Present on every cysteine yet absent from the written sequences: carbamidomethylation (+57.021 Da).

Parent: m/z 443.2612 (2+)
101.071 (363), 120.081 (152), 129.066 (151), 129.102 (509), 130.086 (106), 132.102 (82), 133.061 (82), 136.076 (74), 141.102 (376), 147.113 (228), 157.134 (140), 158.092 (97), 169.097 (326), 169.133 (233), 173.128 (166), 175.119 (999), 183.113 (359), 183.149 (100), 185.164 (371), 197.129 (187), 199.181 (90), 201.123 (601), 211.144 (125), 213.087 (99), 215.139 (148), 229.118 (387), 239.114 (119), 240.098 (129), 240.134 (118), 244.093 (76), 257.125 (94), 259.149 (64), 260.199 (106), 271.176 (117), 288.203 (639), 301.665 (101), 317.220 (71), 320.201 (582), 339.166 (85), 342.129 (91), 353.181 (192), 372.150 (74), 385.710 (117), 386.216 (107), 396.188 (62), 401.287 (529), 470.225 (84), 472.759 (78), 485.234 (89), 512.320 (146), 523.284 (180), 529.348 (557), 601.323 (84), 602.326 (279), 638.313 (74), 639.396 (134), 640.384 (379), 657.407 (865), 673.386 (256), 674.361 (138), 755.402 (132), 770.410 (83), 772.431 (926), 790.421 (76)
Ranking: {"LDQQLLR": 0.99}
Mods: none
Theoretical neutral mass: 884.5080 Da
Error: -0.1 ppm
Explained intensity: 49%
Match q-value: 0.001
Precursor neutral mass: 884.508 Da
Order not shown by the fragments: none
Annotated peaks:
  101.071 imm Q
  158.092 y1-NH3+
  175.119 y1+
  201.123 a2+
  229.118 b2+
  244.093 internal DQ
  257.125 internal QQ
  271.176 y2-NH3+
  288.203 y2+
  339.166 b3-H2O+
  372.150 internal DQQ
  401.287 y3+
  485.234 b4+
  512.320 y4-NH3+
  529.348 y4+
  640.384 y5-NH3+
  657.407 y5+
  755.402 y6-NH3+
  772.431 y6+

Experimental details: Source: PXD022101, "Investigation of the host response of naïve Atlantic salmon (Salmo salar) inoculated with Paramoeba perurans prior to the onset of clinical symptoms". The sample analysed here came from Salmo salar. Protease: trypsin. Instrument: Q Exactive; fragmentation: HCD.